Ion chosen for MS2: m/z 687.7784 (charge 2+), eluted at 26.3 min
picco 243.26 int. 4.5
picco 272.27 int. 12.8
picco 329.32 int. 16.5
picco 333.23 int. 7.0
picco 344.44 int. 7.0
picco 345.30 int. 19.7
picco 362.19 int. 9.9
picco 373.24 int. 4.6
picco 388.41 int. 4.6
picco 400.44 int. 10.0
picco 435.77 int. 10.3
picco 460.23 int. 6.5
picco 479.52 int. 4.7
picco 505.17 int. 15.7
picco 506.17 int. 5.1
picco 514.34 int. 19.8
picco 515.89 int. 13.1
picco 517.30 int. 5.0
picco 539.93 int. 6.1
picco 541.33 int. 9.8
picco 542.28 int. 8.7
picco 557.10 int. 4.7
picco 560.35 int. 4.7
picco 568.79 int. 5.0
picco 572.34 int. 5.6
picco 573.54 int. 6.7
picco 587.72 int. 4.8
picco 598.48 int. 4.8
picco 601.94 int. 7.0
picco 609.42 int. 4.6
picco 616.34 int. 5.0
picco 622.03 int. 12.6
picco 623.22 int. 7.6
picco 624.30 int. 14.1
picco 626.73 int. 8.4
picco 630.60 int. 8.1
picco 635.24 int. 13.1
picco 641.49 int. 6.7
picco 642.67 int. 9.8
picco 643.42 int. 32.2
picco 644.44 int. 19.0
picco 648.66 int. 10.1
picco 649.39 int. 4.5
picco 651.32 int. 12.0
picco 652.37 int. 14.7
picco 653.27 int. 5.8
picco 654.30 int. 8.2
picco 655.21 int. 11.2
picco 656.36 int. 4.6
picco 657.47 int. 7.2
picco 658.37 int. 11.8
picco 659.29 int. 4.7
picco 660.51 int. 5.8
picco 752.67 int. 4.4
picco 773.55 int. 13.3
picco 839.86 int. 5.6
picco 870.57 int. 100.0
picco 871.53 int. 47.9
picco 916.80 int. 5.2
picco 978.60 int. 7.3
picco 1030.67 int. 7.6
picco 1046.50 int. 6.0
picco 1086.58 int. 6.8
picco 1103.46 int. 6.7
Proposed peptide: [Carbamidomethyl]-GDDC[Carbamidomethyl]PVC[Carbamidomethyl]NAGPR
Match probability: 50%
Other possibilities: GD[Carbamidomethyl]DC[Carbamidomethyl]PVC[Carbamidomethyl]NAGPR 15%; GDD[Carbamidomethyl]C[Carbamidomethyl]PVC[Carbamidomethyl]NAGPR 10%
Measured neutral mass: 1373.542 Da
Annotation (top candidate): 870.57 y(8), 871.53 y(8) iso1, 514.34 y(5), 345.30 b(3), 329.32 y(3), 505.17 b(4), 773.55 y(7), 515.89 y(9)++, 272.27 y(2), 622.03 y(11)-H2O++, 435.77 y(8)++, 400.44 y(4), 1030.67 y(9), 657.47 y(6)-NH3, 1086.58 b(10)-NH3, 573.54 y(10)++, 1103.46 b(10), 1046.50 b(9), 506.17 b(4) iso1

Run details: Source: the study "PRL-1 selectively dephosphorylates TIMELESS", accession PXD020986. The sample analysed here came from Drosophila melanogaster. S2 cells transfected with kinases, tagged TIM/PER and PRL-1 or PRL-1 dsRNA; copper induction, MG132 and cycloheximide; immunoprecipitation, SDS-PAGE band excision, in-gel digestion; LTQ Orbitrap Elite phosphosite identification (Proteome Discoverer msf results). Sample details: strain: S2; material: cells, immunoprecipitated gel band. Protease for the digest: trypsin. These are CID spectra acquired on LTQ Orbitrap Elite. Expect fragment mass errors of up to 0.5 m/z.